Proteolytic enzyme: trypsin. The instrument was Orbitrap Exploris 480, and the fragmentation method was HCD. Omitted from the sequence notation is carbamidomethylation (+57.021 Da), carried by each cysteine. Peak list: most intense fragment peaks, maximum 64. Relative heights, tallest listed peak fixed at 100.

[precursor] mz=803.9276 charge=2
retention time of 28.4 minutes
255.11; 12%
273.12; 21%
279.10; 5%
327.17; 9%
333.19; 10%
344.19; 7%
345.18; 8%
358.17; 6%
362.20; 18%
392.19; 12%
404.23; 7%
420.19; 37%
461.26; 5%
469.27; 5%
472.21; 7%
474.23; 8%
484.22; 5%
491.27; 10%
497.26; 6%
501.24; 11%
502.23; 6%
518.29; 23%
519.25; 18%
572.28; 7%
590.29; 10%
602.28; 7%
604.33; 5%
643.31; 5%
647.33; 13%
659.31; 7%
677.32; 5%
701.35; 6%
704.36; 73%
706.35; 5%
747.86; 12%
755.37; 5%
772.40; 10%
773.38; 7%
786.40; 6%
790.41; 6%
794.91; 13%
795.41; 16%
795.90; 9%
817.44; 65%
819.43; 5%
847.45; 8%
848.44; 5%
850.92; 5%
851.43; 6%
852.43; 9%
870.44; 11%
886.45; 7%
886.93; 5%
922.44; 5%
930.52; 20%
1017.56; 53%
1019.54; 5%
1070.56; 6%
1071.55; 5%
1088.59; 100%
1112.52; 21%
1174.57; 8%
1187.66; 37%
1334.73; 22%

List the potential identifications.
GSQFVASILGEGVQSK (99%)

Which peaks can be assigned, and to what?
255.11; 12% [b3-H2O]
273.12; 21% [b3]
279.10; 5% [unknown]
327.17; 9% [unknown]
333.19; 10% [unknown]
344.19; 7% [y3-H2O]
345.18; 8% [y3-NH3]
358.17; 6% [unknown]
362.20; 18% [y3]
392.19; 12% [a4]
404.23; 7% [unknown]
420.19; 37% [b4]
461.26; 5% [unknown]
469.27; 5% [unknown]
472.21; 7% [unknown]
474.23; 8% [unknown]
484.22; 5% [unknown]
491.27; 10% [unknown]
497.26; 6% [unknown]
501.24; 11% [b5-H2O]
502.23; 6% [b5-NH3]
518.29; 23% [y5]
519.25; 18% [b5]
572.28; 7% [b6-H2O]
590.29; 10% [b6]
602.28; 7% [unknown]
604.33; 5% [unknown]
643.31; 5% [unknown]
647.33; 13% [y6]
659.31; 7% [b7-H2O]
677.32; 5% [b7]
701.35; 6% [unknown]
704.36; 73% [y7]
706.35; 5% [unknown]
747.86; 12% [unknown]
755.37; 5% [unknown]
772.40; 10% [b8-H2O]
773.38; 7% [b8-NH3]
786.40; 6% [unknown]
790.41; 6% [b8]
794.91; 13% [p-H2O++]
795.41; 16% [p-NH3++]
795.90; 9% [unknown]
817.44; 65% [y8]
819.43; 5% [unknown]
847.45; 8% [unknown]
848.44; 5% [unknown]
850.92; 5% [unknown]
851.43; 6% [unknown]
852.43; 9% [unknown]
870.44; 11% [unknown]
886.45; 7% [unknown]
886.93; 5% [unknown]
922.44; 5% [unknown]
930.52; 20% [y9]
1017.56; 53% [y10]
1019.54; 5% [unknown]
1070.56; 6% [unknown]
1071.55; 5% [unknown]
1088.59; 100% [y11]
1112.52; 21% [unknown]
1174.57; 8% [unknown]
1187.66; 37% [y12]
1334.73; 22% [y13]

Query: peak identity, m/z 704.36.
The ion at m/z 704.36 is y7, corresponding to the last 7 residues (GEGVQSK), charge 1+.